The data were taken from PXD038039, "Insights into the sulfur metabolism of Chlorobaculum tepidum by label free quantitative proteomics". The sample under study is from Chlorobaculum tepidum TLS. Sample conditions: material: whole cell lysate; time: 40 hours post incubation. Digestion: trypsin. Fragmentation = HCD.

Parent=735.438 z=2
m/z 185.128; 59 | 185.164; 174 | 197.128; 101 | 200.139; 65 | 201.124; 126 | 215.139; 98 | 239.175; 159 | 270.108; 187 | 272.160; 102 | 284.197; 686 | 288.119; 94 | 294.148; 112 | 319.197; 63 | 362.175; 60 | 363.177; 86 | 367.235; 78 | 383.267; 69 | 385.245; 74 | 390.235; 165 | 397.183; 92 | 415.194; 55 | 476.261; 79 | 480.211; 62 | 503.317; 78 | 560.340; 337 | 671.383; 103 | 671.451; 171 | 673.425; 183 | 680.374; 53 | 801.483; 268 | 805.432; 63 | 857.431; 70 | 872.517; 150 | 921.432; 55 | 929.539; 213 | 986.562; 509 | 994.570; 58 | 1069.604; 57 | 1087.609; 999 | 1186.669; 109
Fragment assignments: y3 (319.20) | y4 (390.24) | y5 (503.32) | y6 (560.34) | y7 (673.43) | y9 (801.48) | y10 (872.52) | y11 (929.54) | y12 (986.56) | y13 (1087.61) | y14 (1186.67) | b3 (284.20) | b4 (383.27) | y2-H2O (200.14) | y2-NH3 (201.12) | y13-H2O (1069.60) | internal-AL (185.13) | internal-ALVT (385.25)
Suggested sequence: VALVTGGAGAIGLATAK
P(correct): 99%
Modifications: none
Share of listed intensity explained: 67%
Backbone bonds with an ion: 11 of 16
Protein match: Oxidoreductase, short-chain dehydrogenase/reductase family (CT1774, Q8KBL2)
Protein's organism: Chlorobaculum tepidum
Residues the ladder does not order: V1-L3, G9-A10, T15-K17